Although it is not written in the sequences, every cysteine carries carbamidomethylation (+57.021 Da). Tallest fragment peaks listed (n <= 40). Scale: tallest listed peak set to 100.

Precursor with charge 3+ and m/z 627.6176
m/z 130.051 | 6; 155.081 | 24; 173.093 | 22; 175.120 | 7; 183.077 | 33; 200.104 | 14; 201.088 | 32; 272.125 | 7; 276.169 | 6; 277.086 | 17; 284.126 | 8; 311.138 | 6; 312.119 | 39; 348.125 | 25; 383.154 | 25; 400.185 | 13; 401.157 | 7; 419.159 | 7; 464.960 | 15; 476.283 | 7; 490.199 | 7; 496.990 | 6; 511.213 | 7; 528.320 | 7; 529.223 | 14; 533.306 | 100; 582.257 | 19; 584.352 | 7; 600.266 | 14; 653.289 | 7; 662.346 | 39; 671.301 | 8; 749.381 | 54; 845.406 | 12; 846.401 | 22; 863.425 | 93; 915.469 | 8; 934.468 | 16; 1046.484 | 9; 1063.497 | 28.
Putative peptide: EAEAQAAM(ox)EANSEGSLTR, probability 0.99
Modifications: oxidation on M8
Chemical formula: C73H121N23O33S
Monoisotopic mass: 1879.8218 Da
Bonds covered: 13 of 17
Neutral mass: 1879.831 Da
Peak annotations: {"a_2": 173.093, "y_1": 175.120, "b_2-H2O": 183.077, "AQ internal": 200.104, "b_2": 201.088, "AEA internal": 272.125, "y_2": 276.169, "M(ox)E internal": 277.086, "b_3-H2O": 312.119, "AM(ox)E internal": 348.125, "b_4-H2O": 383.154, "AEAQ internal": 400.185, "AAM(ox)E internal": 419.159, "y_4": 476.283, "b_5-H2O": 511.213, "b_5": 529.223, "y_5": 533.306, "b_6-H2O": 582.257, "b_6": 600.266, "b_7-H2O": 653.289, "y_6": 662.346, "b_7": 671.301, "y_7": 749.381, "y_8-H2O": 845.406, "y_8-NH3": 846.401, "y_8": 863.425, "y_9": 934.468, "y_10-NH3": 1046.484, "y_10": 1063.497}

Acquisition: The sample comes from Homo sapiens. Digestion: trypsin. Acquired with HCD fragmentation.